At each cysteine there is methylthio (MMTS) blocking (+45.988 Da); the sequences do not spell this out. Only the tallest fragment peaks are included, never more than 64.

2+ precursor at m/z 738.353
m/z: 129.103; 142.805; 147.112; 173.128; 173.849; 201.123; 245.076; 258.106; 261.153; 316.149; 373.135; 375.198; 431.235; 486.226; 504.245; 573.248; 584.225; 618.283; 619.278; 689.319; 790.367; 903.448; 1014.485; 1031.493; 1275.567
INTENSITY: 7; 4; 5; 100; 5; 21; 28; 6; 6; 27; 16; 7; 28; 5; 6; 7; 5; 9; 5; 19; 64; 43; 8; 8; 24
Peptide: TVDEQITANENNK, probability 0.99
Modified residues: none | Elemental formula: C59H98N18O26 | Calculated monoisotopic mass: 1474.6900 Da | Explained intensity: 88% | Cleavages seen: 10 of 12 | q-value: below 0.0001 | Protein: Importin alpha re-exporter (CSE1, P33307) | Position in protein: 184-196 | Organism: Saccharomyces cerevisiae
Ion assignments:
y1: 147.112
y2: 261.153
y3: 375.198
y4: 504.245
y5: 618.283
y6: 689.319
y7: 790.367
y8: 903.448
y11: 1275.567
b2: 201.123
b3: 316.149
b5: 573.248
y1-18: 129.103
y4-18: 486.226
y9-17: 1014.485
a2: 173.128
int. DE: 245.076
int. EQ: 258.106
int. DEQ: 373.135

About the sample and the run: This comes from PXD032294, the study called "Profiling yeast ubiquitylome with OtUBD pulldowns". The sample material stems from Saccharomyces cerevisiae. Enzyme used for proteolysis: trypsin. Recorded on Q Exactive.